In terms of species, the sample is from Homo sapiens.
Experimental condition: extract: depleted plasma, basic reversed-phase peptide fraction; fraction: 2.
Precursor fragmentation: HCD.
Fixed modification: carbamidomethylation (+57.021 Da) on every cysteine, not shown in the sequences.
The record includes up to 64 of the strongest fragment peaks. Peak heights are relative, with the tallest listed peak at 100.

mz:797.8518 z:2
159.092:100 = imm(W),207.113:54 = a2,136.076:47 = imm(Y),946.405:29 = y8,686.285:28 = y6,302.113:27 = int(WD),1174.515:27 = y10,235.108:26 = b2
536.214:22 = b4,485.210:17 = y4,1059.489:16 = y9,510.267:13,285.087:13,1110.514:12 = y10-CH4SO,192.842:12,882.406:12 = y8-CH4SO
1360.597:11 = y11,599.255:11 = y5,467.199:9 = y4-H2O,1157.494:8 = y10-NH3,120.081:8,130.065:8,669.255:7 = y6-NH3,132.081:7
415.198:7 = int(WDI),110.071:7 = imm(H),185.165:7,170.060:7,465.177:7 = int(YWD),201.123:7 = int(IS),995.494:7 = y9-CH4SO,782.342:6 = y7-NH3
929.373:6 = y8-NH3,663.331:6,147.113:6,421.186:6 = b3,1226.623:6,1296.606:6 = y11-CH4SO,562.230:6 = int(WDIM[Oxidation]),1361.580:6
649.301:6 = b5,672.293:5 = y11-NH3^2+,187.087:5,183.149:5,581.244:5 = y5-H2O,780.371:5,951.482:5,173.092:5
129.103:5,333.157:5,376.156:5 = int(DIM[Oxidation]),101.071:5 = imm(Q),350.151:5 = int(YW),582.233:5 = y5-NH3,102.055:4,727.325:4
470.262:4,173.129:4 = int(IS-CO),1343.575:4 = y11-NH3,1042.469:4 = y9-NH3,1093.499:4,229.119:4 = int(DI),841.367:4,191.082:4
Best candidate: AYWDIM[Oxidation]ISNHQNS
Conf.: 0.99
Alternatives: n/a
Elemental formula: C69H99N19O23S
Theoretical neutral mass: 1593.6882 Da
Error: +0.5 ppm
Intensity explained: 79%
Bonds covered: 7 of 12
Residues whose order the peaks leave open: A1-Y2, M6-I7, H10-S13